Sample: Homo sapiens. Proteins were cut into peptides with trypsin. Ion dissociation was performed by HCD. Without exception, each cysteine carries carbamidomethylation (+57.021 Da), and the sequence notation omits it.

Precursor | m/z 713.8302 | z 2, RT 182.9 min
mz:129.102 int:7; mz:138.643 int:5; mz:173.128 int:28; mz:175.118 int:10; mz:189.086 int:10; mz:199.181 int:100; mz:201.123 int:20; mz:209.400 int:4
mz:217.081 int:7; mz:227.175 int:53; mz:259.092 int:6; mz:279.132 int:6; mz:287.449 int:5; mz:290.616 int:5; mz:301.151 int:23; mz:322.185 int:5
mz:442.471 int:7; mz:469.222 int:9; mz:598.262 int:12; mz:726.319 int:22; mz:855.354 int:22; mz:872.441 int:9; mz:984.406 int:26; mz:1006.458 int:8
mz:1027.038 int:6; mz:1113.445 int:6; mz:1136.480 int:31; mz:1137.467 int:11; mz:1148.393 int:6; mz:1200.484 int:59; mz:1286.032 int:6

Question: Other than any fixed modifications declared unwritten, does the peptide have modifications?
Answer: Yes, the following: oxidation on M9.

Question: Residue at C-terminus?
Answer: R, arginine.

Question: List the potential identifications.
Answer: ILSEEEQEM[+15.9949]FR
Probability: 0.99

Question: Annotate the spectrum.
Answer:
173.128  internal LS-CO
175.118  y1
189.086  internal SE-CO
199.181  a2
201.123  internal LS
217.081  internal SE
227.175  b2
259.092  internal EE
322.185  y2
469.222  y3
598.262  y4
726.319  y5
855.354  y6
984.406  y7
1113.445  y8
1136.480  y9-CH4SO
1200.484  y9

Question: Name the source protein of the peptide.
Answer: Serine/threonine-protein kinase N2 (PKN2, Q16513), residues 965 to 975.